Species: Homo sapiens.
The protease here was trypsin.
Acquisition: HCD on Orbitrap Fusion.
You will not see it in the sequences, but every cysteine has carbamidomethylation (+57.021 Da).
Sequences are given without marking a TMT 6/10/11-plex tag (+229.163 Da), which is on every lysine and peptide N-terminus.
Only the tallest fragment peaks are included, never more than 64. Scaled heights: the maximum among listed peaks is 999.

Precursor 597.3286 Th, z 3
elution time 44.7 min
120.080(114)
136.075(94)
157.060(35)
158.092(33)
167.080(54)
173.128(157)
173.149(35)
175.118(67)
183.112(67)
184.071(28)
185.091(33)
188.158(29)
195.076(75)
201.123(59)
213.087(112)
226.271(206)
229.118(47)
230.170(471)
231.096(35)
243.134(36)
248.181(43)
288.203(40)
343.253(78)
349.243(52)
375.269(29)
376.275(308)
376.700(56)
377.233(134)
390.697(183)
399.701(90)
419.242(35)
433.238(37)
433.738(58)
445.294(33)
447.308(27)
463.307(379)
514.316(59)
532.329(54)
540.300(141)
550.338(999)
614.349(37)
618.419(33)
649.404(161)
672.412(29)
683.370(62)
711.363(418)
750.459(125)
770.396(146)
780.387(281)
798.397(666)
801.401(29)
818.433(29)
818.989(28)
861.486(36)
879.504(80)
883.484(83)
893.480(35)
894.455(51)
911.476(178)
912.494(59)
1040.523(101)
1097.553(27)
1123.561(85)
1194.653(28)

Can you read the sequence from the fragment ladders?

The neutral mass of the precursor (m/z 597.3286, 3+) is 1788.964 Da.

The y series goes from the C-terminus, and its starting value is water plus a proton (19.018):
y1 376.275: +357.257 = K(+229.16)
y2 463.307: +87.032 = S
y3 550.338: +87.031 = S
y4 649.404: +99.066 = V
y5 750.459: +101.055 = T
y6 879.504: +129.045 = E
Spacing between the final y ion and MH+: 910.47 = a stretch that the mass alone does not identify

b series from the N-terminal end, starting value H+ (1.007):
b1 377.233: +376.226 = F with the terminal +229.16
b2 540.300: +163.067 = Y
b4 711.363: +171.063 = a gap, perhaps G + N
b5 798.397: +87.034 = S
b6 911.476: +113.079 = L/I
b7 1040.523: +129.047 = E

From these steps alone: FY[171.063 Da]SLETVSSK. L is written for L/I.

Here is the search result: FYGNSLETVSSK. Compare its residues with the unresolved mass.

- GN: calculated 171.064, observed 171.063
Its calculated mass is 1788.966 Da, and the precursor gives 1788.964.

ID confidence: very strong, 99%
Ions assigned:
Imm-F	120.08
Imm-Y	136.08
int. SL-CO	173.13
int. SL-H2O	183.11
int. SL	201.12
int. ET-H2O	213.09
tag ion	230.17
int. ET	231.10
int. LE	243.13
a1	349.24
y1	376.28
b1	377.23
y2-H2O	445.29
y2	463.31
y3-H2O	532.33
b2	540.30
y3	550.34
y4	649.40
a4	683.37
b4	711.36
y5	750.46
a5	770.40
b5-H2O	780.39
b5	798.40
y6-H2O	861.49
y6	879.50
a6	883.48
b6-NH3	894.46
b6	911.48
b7	1040.52
b8-H2O	1123.56